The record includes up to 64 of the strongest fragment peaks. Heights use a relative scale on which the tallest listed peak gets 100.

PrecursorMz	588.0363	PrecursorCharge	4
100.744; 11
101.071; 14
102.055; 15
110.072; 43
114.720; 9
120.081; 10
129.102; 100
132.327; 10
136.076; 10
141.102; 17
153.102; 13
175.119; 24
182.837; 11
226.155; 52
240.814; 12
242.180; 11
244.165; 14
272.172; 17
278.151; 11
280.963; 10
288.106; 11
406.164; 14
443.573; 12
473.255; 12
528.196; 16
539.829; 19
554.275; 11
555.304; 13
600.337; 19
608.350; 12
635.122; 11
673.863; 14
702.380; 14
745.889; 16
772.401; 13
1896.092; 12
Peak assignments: no ion series assigned
Proposed sequence: unidentified
Neutral mass: 2348.116 Da

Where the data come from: This sample is of Homo sapiens origin. Conditions of this sample: material: cultured cells (cell line). The instrument in this experiment was Q Exactive HF.